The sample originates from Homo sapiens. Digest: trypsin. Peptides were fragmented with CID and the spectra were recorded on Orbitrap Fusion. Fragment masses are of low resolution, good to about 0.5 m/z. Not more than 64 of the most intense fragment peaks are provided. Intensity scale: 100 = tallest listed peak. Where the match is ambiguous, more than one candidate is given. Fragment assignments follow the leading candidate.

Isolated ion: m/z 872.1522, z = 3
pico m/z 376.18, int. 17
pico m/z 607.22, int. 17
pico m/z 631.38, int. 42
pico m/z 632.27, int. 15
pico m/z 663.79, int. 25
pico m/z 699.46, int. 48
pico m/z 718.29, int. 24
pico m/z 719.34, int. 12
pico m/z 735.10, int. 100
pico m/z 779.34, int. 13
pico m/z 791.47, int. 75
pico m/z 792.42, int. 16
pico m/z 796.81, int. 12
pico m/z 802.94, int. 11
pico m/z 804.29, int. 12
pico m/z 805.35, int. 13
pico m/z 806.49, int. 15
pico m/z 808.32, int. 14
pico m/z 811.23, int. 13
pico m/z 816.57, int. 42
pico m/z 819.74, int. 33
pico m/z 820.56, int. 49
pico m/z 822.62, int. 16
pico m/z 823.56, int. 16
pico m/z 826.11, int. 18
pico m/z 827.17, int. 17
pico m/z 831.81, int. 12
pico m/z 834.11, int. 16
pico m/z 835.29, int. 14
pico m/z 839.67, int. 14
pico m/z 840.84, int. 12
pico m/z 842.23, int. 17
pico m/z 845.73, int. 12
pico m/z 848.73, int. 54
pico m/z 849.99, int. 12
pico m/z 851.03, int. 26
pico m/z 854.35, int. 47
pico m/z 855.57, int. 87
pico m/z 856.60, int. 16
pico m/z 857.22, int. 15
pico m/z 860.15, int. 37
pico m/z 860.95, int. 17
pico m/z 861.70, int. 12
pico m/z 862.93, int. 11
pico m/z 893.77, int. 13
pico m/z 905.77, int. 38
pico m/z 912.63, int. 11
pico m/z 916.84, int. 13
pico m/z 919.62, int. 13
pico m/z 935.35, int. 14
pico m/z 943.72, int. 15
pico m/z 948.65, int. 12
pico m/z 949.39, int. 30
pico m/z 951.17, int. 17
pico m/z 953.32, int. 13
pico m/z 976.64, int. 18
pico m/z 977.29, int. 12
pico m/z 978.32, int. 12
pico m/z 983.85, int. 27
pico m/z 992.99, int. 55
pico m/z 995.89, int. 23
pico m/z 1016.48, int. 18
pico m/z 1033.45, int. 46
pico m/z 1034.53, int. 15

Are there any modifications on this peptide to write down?
Modified: yes (a TMT 6/10/11-plex tag on the N-terminus and a TMT 6/10/11-plex tag on K21).

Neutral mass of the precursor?
The m/z less the proton mass (1.00728), all multiplied by 3, is 2613.435 Da.

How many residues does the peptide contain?
Length: 21 residues.

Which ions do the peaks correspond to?
y1 +K[TMT6plex] 376.18; y4 +PSA 631.38; y5 +S 718.29; y6 +S 805.35; y8 +GN 976.64; y9 +G 1033.45; b4 779.34; b8++ 607.22; b9++ +L 663.79; b10++ +A 699.46; b11++ +A 735.10; b12++ +L 791.47; b13++ +G 819.74; b14++ +G 848.73; b15++ +N 905.77; b17++ +SS 992.99; y9-NH3 1016.48; y15++ or b14-H2O++ 839.67; y4 M+1 632.27; y5 M+1 719.34; y9 M+1 1034.53

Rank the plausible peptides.
1. [TMT6plex]-MRYVASYLLAALGGNSSPSAK[TMT6plex] | near certain

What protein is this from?
Large ribosomal subunit protein P2 (RPLP2, P05387), residues 1 to 21.

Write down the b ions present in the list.
b4, b8, b9, b10, b11, b12, b13, b14, b15 and b17.

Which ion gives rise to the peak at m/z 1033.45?
The signal at m/z 1033.45 is annotated y9: the last 9 residues (GGNSSPSAK), charge 1+.

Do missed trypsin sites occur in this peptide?
1, C-terminal to R2.